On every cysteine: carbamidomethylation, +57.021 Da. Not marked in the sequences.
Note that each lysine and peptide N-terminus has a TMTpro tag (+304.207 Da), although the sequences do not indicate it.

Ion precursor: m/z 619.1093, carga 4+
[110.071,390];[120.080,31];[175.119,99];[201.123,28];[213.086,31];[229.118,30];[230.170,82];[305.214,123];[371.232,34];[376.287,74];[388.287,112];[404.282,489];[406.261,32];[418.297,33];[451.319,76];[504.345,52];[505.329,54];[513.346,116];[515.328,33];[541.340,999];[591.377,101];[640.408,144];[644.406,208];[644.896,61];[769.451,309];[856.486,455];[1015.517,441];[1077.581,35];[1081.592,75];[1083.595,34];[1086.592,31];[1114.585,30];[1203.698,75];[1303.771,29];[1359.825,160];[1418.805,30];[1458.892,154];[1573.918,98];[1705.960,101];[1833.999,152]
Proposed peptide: VHVEMDVAKPDLTAALR (99%)
Mods: only the fixed ones
Elemental formula: C97[13C]14H187N25[15N]4O31S
Theoretical neutral mass: 2472.4020 Da
Precursor mass error: +2.5 ppm
Matched intensity: 83%
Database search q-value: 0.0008
From protein: Glial fibrillary acidic protein (Gfap, P47819)
Residues: 218-234
Protein's organism: Rattus norvegicus
Observed mass: 2472.408 Da
Residues the ladder does not order: P10-D11, L12-L16
Peaks accounted for: 175.119 [y1], 644.406 [y6], 856.486 [y8], 644.896 [y9++], 1359.825 [y10], 1458.892 [y11], 1573.918 [y12], 1833.999 [y14], 404.282 [b1], 541.340 [b2], 640.408 [b3], 769.451 [b4], 1015.517 [b6], 1114.585 [b7], 376.287 [a1], 513.346 [a2], 1086.592 [a7], 201.123 [internal VE-CO], 213.086 [internal PD], 229.118 [internal VE], 504.345 [internal AK], 110.071 [imm. H], 305.214 [tag ion]

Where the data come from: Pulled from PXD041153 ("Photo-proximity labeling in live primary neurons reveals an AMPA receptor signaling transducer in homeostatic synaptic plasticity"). Organism of origin: Rattus norvegicus. Digestion enzyme: trypsin. The data come from Orbitrap Exploris 480. Charge deconvolution was applied to those fragments whose charge was readable.